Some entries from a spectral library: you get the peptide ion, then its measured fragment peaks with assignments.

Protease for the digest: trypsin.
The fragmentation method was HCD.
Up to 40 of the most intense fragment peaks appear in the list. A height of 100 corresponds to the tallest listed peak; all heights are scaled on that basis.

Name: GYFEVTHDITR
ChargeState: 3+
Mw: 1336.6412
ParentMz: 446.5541
data:
- mz: 102.055
  intensity: 4
  assignment: "imm(E)"
- mz: 103.039
  intensity: 18
- mz: 110.071
  intensity: 19
  assignment: "imm(H)"
- mz: 120.080
  intensity: 78
  assignment: "imm(F)"
- mz: 129.102
  intensity: 19
- mz: 130.086
  intensity: 8
- mz: 133.085
  intensity: 14
- mz: 136.075
  intensity: 100
  assignment: "imm(Y)"
- mz: 143.117
  intensity: 9
- mz: 147.112
  intensity: 10
- mz: 158.092
  intensity: 4
  assignment: "y1-NH3"
- mz: 169.097
  intensity: 4
- mz: 173.128
  intensity: 4
  assignment: "int VT-CO"
- mz: 175.118
  intensity: 15
  assignment: "y1"
- mz: 177.101
  intensity: 5
- mz: 183.112
  intensity: 5
  assignment: "int VT-H2O"
- mz: 186.090
  intensity: 7
- mz: 188.070
  intensity: 6
- mz: 193.096
  intensity: 79
  assignment: "a2"
- mz: 197.128
  intensity: 4
- mz: 201.123
  intensity: 9
  assignment: "int VT"
- mz: 221.090
  intensity: 5
  assignment: "b2"
- mz: 239.113
  intensity: 5
  assignment: "int TH"
- mz: 244.128
  intensity: 4
  assignment: "y4-NH3^2"
- mz: 249.122
  intensity: 22
  assignment: "int FE-CO"
- mz: 259.107
  intensity: 8
  assignment: "int FE-H2O"
- mz: 261.155
  intensity: 4
- mz: 276.166
  intensity: 4
  assignment: "y2"
- mz: 277.117
  intensity: 20
  assignment: "int FE"
- mz: 321.170
  intensity: 17
  assignment: "y5^2"
- mz: 371.694
  intensity: 9
  assignment: "y6^2"
- mz: 389.249
  intensity: 14
  assignment: "y3"
- mz: 428.286
  intensity: 4
- mz: 429.288
  intensity: 4
- mz: 476.744
  intensity: 5
  assignment: "y8-H2O^2"
- mz: 487.249
  intensity: 5
  assignment: "y4-NH3"
- mz: 504.275
  intensity: 16
  assignment: "y4"
- mz: 641.333
  intensity: 10
  assignment: "y5"
- mz: 742.380
  intensity: 11
  assignment: "y6"
- mz: 841.449
  intensity: 6
  assignment: "y7"
Probability correct: 0.99